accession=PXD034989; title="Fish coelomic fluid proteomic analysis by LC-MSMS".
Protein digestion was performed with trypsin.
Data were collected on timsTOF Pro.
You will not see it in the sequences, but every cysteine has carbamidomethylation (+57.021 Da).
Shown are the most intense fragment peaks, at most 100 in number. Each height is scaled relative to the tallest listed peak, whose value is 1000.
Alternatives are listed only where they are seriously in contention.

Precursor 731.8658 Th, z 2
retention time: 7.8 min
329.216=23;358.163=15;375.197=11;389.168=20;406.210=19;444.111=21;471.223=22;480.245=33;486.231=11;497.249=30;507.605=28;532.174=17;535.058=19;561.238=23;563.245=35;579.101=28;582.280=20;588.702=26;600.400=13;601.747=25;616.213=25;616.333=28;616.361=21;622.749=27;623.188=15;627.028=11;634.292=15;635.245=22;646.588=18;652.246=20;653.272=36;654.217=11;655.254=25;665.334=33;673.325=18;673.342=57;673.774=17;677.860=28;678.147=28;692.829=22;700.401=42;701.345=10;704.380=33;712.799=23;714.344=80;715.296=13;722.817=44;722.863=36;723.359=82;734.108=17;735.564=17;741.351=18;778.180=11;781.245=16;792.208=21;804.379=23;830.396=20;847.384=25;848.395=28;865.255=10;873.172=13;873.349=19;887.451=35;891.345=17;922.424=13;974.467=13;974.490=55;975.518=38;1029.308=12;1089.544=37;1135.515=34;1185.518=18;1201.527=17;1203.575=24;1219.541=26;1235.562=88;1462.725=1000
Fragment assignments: 375.197 y3, 616.333 y5, 887.451 y8, 974.490 y9, 1235.562 y11, 329.216 b3, 847.384 b8, 358.163 y3-NH3, 486.231 y4-NH3, 714.344 y6-NH3, 722.863 precursor-H2O++, 723.359 precursor-NH3++, 1462.725 precursor
Possible identities:
  KVTCSGVDIQNNK (99%)
Elemental formula: C59H103N19O22S
Monoisotopic mass: 1461.7246 Da
Error: -5.1 ppm
Intensity explained: 51%
Bond coverage: 6 of 12
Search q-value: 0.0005
Residues the ladder does not order: K1-V2, G6-D8, I9-Q10, N11-K13